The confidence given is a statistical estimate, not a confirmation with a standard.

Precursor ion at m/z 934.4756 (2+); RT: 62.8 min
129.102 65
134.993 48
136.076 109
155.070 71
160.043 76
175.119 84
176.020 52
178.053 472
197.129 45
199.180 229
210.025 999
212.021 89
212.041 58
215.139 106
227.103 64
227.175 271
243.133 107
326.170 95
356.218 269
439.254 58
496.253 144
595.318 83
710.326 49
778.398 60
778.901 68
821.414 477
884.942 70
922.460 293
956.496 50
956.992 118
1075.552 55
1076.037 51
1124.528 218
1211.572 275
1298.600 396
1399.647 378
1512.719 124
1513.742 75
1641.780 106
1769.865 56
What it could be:
- LIELTSSW[Oxidation]TPEVSSFR, 0.90
Modified residues: oxidation on W8; Matched intensity: 58%; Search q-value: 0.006
Fragment ions:
m/z 175.119: y1
m/z 197.129: internal LT-18
m/z 199.180: a2
m/z 215.139: internal LT
m/z 227.103: internal PE
m/z 227.175: b2
m/z 243.133: internal IE
m/z 326.170: internal PEV
m/z 356.218: b3
m/z 496.253: y4
m/z 595.318: y5
m/z 821.414: y7
m/z 922.460: y8
m/z 1124.528: y9
m/z 1211.572: y10
m/z 1298.600: y11
m/z 1399.647: y12
m/z 1512.719: y13
m/z 1641.780: y14

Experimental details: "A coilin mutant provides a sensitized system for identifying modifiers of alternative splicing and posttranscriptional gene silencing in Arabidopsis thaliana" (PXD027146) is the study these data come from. The biological material was derived from Arabidopsis thaliana. Sample conditions: strain: Col-0; material: seedlings; time: 2 weeks old. The sample was digested using trypsin. Instrument: Q Exactive, HCD.